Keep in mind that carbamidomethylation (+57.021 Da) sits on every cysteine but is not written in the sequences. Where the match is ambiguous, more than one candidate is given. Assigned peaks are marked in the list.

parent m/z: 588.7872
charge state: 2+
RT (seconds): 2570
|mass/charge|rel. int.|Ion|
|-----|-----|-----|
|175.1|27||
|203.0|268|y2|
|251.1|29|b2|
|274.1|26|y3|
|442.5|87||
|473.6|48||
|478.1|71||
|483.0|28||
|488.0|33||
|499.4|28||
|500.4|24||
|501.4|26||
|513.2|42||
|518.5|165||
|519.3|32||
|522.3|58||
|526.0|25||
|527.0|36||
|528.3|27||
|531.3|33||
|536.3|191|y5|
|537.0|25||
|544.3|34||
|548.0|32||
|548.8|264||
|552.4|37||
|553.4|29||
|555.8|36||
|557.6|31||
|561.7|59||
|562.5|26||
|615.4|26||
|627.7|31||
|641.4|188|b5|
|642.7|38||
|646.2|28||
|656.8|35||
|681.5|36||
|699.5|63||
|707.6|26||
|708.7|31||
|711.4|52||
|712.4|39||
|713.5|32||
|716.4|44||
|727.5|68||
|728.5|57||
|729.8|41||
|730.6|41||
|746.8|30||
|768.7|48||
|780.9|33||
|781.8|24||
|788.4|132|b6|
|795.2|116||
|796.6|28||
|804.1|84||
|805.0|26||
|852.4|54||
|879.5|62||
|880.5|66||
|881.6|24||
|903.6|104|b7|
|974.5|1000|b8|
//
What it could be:
- LHQVYFDAPS (confident, 99%)
Chemical formula: C55H77N13O16; Error: -1.1 ppm; Share of listed intensity explained: 42%; Bonds covered: 5 of 9; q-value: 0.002; Order not shown by the fragments: L1-H2, Q3-Y5, P9-S10

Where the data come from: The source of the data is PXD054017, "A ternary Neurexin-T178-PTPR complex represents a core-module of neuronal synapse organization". The study covers Mus musculus and Rattus norvegicus. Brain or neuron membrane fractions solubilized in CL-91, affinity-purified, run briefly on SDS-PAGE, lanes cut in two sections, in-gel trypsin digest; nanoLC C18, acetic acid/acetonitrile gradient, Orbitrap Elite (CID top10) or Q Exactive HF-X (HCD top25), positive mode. Sample details: material: brain membrane fraction; genotype: HA-NLGN1 knock-in; treatment: affinity purification with anti-HA-NLGN1; method: Orbitrap Elite, CID top10. Proteolytic enzyme: trypsin. The fragment scans are low resolution (about ±0.5 m/z).